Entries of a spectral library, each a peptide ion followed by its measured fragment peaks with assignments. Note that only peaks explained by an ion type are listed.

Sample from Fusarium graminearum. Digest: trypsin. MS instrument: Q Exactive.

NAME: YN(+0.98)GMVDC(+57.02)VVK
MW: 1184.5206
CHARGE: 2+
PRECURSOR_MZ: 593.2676
84.082 (151) <imm(K-NH3)>
104.054 (63) <imm(M)>
129.103 (90) <y1-H2O>
130.087 (54) <y1-NH3>
136.076 (1000) <imm(Y)>
147.113 (96) <y1>
232.113 (16) <int C(+57.02)V-CO>
246.181 (56) <y2>
260.106 (15) <int C(+57.02)V>
261.088 (11) <b2-H2O>
262.073 (22) <b2-NH3>
276.065 (28) <int DC(+57.02)>
279.098 (43) <b2>
304.098 (31) <int N(+0.98)GM>
336.121 (14) <b3>
345.250 (34) <y3>
359.175 (17) <int C(+57.02)VV>
375.133 (68) <int VDC(+57.02)>
403.167 (25) <int N(+0.98)GMV>
474.204 (37) <int VDC(+57.02)V>
505.283 (72) <y4>
506.171 (12) <int MVDC(+57.02)>
620.310 (102) <y5>
719.376 (102) <y6>
850.421 (41) <y7>
907.441 (72) <y8>
1004.460 (16) <y9-H2O>
1005.447 (17) <y9-NH3>
1022.468 (195) <y9>
Chance of being right: 99%